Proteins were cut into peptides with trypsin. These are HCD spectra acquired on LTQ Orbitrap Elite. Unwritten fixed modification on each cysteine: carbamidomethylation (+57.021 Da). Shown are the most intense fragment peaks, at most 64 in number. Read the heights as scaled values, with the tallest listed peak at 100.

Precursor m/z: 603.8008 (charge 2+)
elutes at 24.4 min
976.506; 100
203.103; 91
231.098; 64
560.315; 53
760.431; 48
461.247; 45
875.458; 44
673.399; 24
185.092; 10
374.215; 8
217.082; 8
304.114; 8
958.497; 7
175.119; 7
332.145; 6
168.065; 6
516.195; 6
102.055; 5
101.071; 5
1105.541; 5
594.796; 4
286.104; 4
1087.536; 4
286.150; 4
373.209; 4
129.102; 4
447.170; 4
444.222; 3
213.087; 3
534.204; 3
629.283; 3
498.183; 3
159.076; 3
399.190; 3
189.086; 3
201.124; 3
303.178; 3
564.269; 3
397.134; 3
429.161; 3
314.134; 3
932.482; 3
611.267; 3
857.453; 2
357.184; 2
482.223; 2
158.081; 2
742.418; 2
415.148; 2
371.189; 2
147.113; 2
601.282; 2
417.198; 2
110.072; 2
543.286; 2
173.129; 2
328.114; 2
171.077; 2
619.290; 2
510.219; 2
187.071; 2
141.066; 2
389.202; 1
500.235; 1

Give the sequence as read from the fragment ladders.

With m/z 603.8008 and charge 2+, the precursor has a neutral mass of 1205.587 Da.

y ions: C-terminus first, starting mass water plus a proton (19.018):
y1 175.119: +156.101 = R
y2 303.178: +128.059 = Q
y3 374.215: +71.037 = A
y4 461.247: +87.032 = S
y5 560.315: +99.068 = V
y6 673.399: +113.084 = L/I
y7 760.431: +87.032 = S
y8 875.458: +115.027 = D
y9 976.506: +101.048 = T
y10 1105.541: +129.035 = E
What remains between the final y ion and the whole peptide (MH+)? 101.05 = T

The b ions, taken from the N-terminus, build up from a proton (1.007):
b2 231.098: +230.091 = a gap consistent with E + T, or M + V
b3 332.145: +101.047 = T
b4 447.170: +115.025 = D
b5 534.204: +87.034 = S

The match is the peptide TETDSLVSAQR. Its calculated mass is 1205.589 Da. The masses do not tell L from I, so that choice is not read from the ladders.

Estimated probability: 0.99
Fragment matches: Q immonium at 101.071 | E immonium at 102.055 | internal SA-H2O at 141.066 | internal SA at 159.076 | internal SL-CO at 173.129 | y1+ at 175.119 | internal TD-CO at 189.086 | internal SL at 201.124 | a2+ at 203.103 | b2-H2O+ at 213.087 | internal TD at 217.082 | b2+ at 231.098 | internal TDS-H2O at 286.104 | y2-NH3+ at 286.150 | y2+ at 303.178 | internal TDS at 304.114 | b3-H2O+ at 314.134 | b3+ at 332.145 | y3-NH3+ at 357.184 | y3+ at 374.215 | internal TDSL at 417.198 | b4-H2O+ at 429.161 | y4-NH3+ at 444.222 | b4+ at 447.170 | y4+ at 461.247 | b5-H2O+ at 516.195 | b5+ at 534.204 | y5-NH3+ at 543.286 | y5+ at 560.315 | precursor-H2O++ at 594.796 | b6-H2O+ at 629.283 | y6+ at 673.399 | y7-H2O+ at 742.418 | y7+ at 760.431 | y8-H2O+ at 857.453 | y8+ at 875.458 | y9-H2O+ at 958.497 | y9+ at 976.506 | y10-H2O+ at 1087.536 | y10+ at 1105.541